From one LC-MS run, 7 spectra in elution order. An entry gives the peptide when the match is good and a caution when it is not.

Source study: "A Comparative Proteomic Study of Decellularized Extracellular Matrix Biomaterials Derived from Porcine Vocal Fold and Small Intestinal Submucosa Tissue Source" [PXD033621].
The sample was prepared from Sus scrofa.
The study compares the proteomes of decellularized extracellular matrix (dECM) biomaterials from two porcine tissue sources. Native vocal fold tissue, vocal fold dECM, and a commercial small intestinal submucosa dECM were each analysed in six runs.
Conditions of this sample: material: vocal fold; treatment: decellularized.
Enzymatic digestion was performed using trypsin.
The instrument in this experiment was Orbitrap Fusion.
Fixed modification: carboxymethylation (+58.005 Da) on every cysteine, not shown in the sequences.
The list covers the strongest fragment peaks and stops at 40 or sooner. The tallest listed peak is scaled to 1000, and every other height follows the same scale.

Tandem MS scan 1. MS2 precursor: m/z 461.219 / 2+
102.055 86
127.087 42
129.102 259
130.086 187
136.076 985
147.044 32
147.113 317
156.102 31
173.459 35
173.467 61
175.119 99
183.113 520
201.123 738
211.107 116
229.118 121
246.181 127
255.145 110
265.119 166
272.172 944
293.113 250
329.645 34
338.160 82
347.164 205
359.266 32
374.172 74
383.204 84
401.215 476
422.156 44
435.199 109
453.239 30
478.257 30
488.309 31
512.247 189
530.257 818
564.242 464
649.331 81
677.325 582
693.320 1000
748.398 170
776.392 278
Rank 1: EVYEEPR, almost certain
Assignments:
- 175.119: y(1)+ +R
- 272.172: y(2)+ +P
- 401.215: y(3)+ +E
- 530.257: y(4)+ +E
- 693.320: y(5)+ +Y
- 347.164: y(5)++
- 229.118: b(2)+ +EV
- 255.145: y(2)-NH3+
- 383.204: y(3)-H2O+
- 512.247: y(4)-H2O+
- 338.160: y(5)-H2O++
- 211.107: b(2)-H2O+
- 374.172: b(3)-H2O+
- 102.055: a(1)+
- 201.123: a(2)+
- 265.119: YE-CO internal
- 293.113: YE internal
- 422.156: YEE internal
- 136.076: imm. Y
Probably co-isolated: RYDEIVK (2+), giving y(1)+ 147.113, y(2)+ 246.181, y(3)+ 359.266, b(3)+ 435.199, y(4)+ 488.309, b(4)+ 564.242, b(5)+ 677.325, b(6)+ 776.392

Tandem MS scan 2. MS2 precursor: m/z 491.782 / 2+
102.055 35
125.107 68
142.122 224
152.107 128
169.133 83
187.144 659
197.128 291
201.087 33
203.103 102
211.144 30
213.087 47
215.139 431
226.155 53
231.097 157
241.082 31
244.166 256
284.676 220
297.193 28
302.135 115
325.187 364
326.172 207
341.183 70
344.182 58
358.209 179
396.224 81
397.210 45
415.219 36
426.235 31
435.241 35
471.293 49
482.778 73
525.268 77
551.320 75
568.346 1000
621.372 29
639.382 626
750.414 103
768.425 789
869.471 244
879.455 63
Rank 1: TLEEILHK, more likely than not
Assignments:
- 639.382: y(5)+
- 768.425: y(6)+ +E
- 215.139: b(2)+ +TL
- 344.182: b(3)+ +E
- 621.372: y(5)-H2O+
- 750.414: y(6)-H2O+
- 197.128: b(2)-H2O+
- 326.172: b(3)-H2O+
- 187.144: a(2)+
- 482.778: parent-H2O++
- 102.055: imm. E

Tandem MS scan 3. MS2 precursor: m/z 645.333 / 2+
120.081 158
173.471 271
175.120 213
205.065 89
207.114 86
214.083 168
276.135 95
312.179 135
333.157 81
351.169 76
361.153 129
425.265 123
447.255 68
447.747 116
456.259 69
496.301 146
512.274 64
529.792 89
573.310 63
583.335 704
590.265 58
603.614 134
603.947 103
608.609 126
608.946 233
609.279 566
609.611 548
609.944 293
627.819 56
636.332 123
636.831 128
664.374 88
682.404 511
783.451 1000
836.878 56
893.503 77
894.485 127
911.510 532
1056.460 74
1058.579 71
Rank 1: GSSFQTVSALHR, almost certain
Assignments:
- 175.120: y(1)+ +R
- 312.179: y(2)+ +H
- 425.265: y(3)+ +L
- 496.301: y(4)+ +A
- 583.335: y(5)+ +S
- 682.404: y(6)+ +V
- 783.451: y(7)+ +T
- 911.510: y(8)+ +Q
- 456.259: y(8)++
- 1058.579: y(9)+ +F
- 529.792: y(9)++
- 573.310: y(10)++ +S
- 893.503: y(8)-H2O+
- 894.485: y(8)-NH3+
- 447.255: y(8)-H2O++
- 447.747: y(8)-NH3++
- 214.083: b(3)-H2O+
- 361.153: b(4)-H2O+
- 590.265: b(6)-H2O+
- 636.332: parent-H2O++
- 276.135: FQ internal
- 120.081: imm. F
- 636.831: parent-H2O++ isotope

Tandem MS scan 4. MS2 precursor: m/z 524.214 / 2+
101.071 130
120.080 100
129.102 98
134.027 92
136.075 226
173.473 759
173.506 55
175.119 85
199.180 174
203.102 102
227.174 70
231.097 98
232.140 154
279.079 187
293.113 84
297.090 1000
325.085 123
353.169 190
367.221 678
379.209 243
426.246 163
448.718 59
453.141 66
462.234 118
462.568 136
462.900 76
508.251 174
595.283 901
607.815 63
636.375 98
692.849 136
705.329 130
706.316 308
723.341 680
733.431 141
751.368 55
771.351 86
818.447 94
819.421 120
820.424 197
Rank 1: CYQSEFGR, almost certain
Assignments:
- 175.119: y(1)+ +R
- 232.140: y(2)+ +G
- 379.209: y(3)+ +F
- 508.251: y(4)+ +E
- 595.283: y(5)+ +S
- 723.341: y(6)+ +Q
- 325.085: b(2)+ +CY
- 453.141: b(3)+ +Q
- 705.329: y(6)-H2O+
- 706.316: y(6)-NH3+
- 353.169: y(6)-H2O++
- 134.027: a(1)+
- 297.090: a(2)+
- 101.071: imm. Q
- 120.080: imm. F
- 136.075: imm. Y

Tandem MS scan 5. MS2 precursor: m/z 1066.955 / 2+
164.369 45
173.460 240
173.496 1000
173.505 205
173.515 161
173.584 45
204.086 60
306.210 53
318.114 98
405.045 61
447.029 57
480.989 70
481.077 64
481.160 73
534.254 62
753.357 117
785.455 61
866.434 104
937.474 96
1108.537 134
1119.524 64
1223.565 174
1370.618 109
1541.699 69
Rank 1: VCGLCGNFDGNALNDFTTR, highly likely
Assignments:
- 753.357: y(6)+
- 866.434: y(7)+ +L
- 937.474: y(8)+ +A
- 1108.537: y(10)+ +GN
- 1223.565: y(11)+ +D
- 1370.618: y(12)+ +F
- 1541.699: y(14)+ +GN
- 318.114: b(3)+ +VCG

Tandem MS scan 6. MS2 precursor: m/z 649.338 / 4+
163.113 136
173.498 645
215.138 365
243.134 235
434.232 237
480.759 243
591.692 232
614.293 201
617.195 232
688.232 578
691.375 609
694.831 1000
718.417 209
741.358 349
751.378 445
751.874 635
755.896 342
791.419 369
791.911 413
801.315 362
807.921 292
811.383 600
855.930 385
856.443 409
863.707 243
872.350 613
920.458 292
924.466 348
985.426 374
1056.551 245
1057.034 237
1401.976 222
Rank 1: LELQSALEEAEASLEHEEGKILR, highly likely
Assignments:
- 691.375: y(12)++
- 755.896: y(13)++ +E
- 791.419: y(14)++ +A
- 855.930: y(15)++ +E
- 920.458: y(16)++ +E
- 243.134: b(2)+ +LE
- 215.138: a(2)+

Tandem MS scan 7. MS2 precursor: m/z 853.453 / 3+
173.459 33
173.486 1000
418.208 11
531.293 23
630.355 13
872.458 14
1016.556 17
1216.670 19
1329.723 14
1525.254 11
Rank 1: DLFLREEISLLEDLNQVIENR, highly likely
Assignments:
- 418.208: y(3)+ +ENR
- 531.293: y(4)+ +I
- 630.355: y(5)+ +V
- 872.458: y(7)+ +NQ
- 1016.556: b(8)+
- 1216.670: b(10)+ +SL
- 1329.723: b(11)+ +L